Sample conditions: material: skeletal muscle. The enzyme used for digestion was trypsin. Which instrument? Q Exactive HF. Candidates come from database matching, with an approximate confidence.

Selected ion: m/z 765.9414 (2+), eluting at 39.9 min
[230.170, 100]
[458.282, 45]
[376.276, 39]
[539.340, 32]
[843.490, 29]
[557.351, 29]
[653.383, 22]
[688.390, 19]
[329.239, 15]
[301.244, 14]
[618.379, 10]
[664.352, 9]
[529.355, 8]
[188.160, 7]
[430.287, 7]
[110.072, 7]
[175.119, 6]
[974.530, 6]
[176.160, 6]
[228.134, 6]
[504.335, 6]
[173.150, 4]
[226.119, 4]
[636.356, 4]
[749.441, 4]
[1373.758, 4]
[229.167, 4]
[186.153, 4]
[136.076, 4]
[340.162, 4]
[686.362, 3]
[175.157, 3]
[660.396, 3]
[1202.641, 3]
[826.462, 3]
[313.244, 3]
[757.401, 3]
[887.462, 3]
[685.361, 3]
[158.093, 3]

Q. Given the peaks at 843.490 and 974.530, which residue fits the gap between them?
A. Observed 131.040, residue mass 131.040, matched to methionine (M).

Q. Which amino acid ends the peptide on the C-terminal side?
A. The residue is lysine (K).

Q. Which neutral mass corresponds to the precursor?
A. That works out to 1529.868 Da: (m/z − 1.00728) × 2.

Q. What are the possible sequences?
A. [TMT6plex]-VEVMPQNQK[TMT6plex]
Certainty: confident

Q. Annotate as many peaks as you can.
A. 226.119 -> int(PQ) | 230.170 -> cleaved tag | 301.244 -> a1 | 329.239 -> b1 | 340.162 -> int(PQN) | 376.276 -> y1 | 430.287 -> a2 | 458.282 -> b2 | 504.335 -> y2 | 529.355 -> a3 | 539.340 -> b3-H2O | 557.351 -> b3 | 618.379 -> y3 | 660.396 -> a4 | 688.390 -> b4 | 826.462 -> y5-NH3 | 843.490 -> y5 | 974.530 -> y6 | 1202.641 -> y8

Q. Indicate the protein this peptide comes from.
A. ATP synthase peripheral stalk subunit d, mitochondrial (Atp5pd, Q9DCX2), residues 17 to 25.